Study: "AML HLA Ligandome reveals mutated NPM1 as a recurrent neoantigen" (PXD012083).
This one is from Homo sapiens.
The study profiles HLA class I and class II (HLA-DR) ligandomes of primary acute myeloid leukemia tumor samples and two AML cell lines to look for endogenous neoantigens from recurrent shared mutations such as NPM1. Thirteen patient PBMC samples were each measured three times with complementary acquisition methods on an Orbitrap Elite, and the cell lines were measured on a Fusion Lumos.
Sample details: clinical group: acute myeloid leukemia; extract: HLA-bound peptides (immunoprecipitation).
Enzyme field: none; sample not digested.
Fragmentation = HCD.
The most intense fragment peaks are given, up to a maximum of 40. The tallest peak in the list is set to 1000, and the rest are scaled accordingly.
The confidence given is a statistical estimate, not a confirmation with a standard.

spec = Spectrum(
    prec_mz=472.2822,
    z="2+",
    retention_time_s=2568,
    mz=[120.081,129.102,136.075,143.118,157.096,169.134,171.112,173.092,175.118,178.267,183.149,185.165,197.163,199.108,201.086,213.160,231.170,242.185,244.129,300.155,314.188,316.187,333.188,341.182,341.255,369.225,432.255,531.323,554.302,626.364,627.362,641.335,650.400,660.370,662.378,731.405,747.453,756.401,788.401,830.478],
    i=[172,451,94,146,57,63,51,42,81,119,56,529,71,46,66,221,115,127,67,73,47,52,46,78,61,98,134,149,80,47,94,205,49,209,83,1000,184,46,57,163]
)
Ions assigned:
175.118	y1
333.188	y3
432.255	y4
531.323	y5
660.370	y6
731.405	y7
830.478	y8
213.160	b2
185.165	a2
143.118	internal VA-CO
171.112	internal VA
173.092	internal AE-CO
201.086	internal AE
300.155	internal VAE
Peptide: IVAEVVSAR - 0.98
Modifications: none; Matched intensity: 53%; Bond coverage: 7 of 8; Source protein: Telomere length regulation protein TEL2 homolog (TELO2, Q9Y4R8); Order not shown by the fragments: S7-A8